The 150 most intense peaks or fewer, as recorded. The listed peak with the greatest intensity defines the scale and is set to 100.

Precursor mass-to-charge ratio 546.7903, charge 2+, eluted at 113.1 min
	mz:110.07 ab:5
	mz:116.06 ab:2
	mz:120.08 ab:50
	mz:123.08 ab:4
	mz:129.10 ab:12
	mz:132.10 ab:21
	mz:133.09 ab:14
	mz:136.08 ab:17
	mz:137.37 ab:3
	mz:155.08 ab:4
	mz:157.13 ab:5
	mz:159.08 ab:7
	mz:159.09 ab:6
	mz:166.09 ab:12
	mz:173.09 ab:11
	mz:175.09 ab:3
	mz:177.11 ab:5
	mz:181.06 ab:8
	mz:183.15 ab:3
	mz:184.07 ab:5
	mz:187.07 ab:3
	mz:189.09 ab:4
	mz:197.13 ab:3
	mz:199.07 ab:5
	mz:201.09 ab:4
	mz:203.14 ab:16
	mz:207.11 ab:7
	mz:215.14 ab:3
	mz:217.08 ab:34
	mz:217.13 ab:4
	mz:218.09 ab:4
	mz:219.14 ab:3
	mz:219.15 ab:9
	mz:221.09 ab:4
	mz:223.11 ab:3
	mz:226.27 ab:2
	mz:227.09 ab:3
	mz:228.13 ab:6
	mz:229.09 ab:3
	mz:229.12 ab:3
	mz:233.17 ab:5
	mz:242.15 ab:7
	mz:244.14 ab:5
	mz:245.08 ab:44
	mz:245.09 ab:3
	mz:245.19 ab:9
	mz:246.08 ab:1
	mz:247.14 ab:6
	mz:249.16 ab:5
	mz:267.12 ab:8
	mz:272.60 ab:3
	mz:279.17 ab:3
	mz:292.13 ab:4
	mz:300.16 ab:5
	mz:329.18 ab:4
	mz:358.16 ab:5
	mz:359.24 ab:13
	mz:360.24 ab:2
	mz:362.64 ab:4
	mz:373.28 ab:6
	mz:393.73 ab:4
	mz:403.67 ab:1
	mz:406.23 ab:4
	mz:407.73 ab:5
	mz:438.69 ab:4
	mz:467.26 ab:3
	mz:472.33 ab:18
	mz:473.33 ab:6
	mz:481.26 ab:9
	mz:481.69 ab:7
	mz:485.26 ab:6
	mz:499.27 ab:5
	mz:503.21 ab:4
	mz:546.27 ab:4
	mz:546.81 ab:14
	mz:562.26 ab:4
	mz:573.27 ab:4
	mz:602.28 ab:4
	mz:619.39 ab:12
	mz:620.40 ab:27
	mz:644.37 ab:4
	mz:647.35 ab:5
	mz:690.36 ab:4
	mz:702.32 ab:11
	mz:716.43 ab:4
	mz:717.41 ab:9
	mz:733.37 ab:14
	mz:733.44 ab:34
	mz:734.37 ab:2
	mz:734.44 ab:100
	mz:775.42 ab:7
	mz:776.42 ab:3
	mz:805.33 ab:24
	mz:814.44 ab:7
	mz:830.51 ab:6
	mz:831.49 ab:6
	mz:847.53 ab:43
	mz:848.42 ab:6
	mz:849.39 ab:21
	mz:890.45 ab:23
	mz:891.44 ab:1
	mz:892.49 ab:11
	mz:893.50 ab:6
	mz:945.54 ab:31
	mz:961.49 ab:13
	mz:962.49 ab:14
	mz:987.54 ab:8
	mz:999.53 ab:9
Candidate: AEKWFLDAL (fairly confident)
Calculated mass: 1091.5651 Da; Bond coverage: 5 of 8; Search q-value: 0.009; Protein match: Cell division cycle protein 16 homolog (CDC16, Q13042); Position in protein: 421-429; Residues the ladder does not order: A1-E2, W4-L6
Marked peaks:
* 132.10 = y1+
* 203.14 = y2+
* 892.49 = y7+
* 201.09 = b2+
* 329.18 = b3+
* 775.42 = b6+
* 890.45 = b7+
* 961.49 = b8+
* 300.16 = y3-H2O+
* 173.09 = a2+
* 120.08 = F immonium
* 159.09 = W immonium
* 776.42 = b6+ iso1
* 891.44 = b7+ iso1
Likely co-fragmented peptide: DEINFLRAL [z=2] - b2+ 245.08, b3+ 358.16, y3+ 359.24, y4+ 472.33, y5+ 619.39, y6+ 733.44

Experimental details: Sampled organism(s): Homo sapiens. Sample conditions: material: primary tumor tissue (large intestine); clinical group: colorectal adenocarcinoma; extract: HLA class I peptides (W6/32 immunoprecipitation). No protease was used to prepare these peptides. For these measurements the instrument was Orbitrap Ascend.